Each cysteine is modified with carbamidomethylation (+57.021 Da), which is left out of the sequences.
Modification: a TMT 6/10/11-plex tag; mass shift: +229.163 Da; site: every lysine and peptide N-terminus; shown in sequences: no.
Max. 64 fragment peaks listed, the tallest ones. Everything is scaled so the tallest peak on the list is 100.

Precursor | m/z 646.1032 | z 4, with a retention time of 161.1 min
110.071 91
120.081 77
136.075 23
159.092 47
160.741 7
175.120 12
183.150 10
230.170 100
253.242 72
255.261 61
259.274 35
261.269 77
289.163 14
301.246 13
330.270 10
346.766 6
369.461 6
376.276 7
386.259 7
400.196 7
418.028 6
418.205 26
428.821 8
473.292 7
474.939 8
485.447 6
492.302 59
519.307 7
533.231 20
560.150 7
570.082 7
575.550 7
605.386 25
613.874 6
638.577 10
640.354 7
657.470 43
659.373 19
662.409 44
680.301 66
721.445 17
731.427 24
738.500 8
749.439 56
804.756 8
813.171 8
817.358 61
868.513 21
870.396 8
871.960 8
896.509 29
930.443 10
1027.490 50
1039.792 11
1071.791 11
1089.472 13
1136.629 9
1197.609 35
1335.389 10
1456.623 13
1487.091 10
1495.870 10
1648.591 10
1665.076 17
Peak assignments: whole tag = 230.170, imm. H = 110.071, imm. F = 120.081, y5 = 680.301, y6 = 817.358, b2 = 492.302, b5 = 749.439, y8 = 1027.490, imm. W = 159.092, b4 = 662.409, b8 = 1197.609, b6 = 896.509, y3 = 418.205, b3 = 605.386, b5-H2O = 731.427, imm. Y = 136.075, a6 = 868.513, y4 = 533.231, WDK internal = 659.373, a5 = 721.445, y2 = 289.163, a1 = 301.246, y1 = 175.120, y7 = 930.443, DK internal = 473.292, y3-H2O = 400.196
Potential peptides: {"VYIGSFWDKPLHFDENR": "90%"}
PTMs: only the fixed ones; Molecular formula: C116[13C]8H179N27[15N]2O31; Precursor error: +11.8 ppm; Share of listed intensity explained: 62%; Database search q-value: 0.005; Protein: EH domain-containing protein 1 (MGAL_10B058689, A0A8B6F5B6); Residues: 250-266; Protein's organism: Mytilus galloprovincialis; Precursor neutral mass: 2580.384 Da; Residues the ladder does not order: V1-Y2, W7-D8

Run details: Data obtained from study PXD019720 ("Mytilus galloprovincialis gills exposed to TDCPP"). The sample was obtained from Mytilus galloprovincialis. Experimental condition: run type: fraction series; material: gills; mixed conditions: control, solvent control (acetone) and TDCPP 10 µg/L at 7 and 28 days; extract: high pH reversed-phase peptide fraction; fraction: fraction 7. Digest: trypsin. Instrument = LTQ Orbitrap Elite.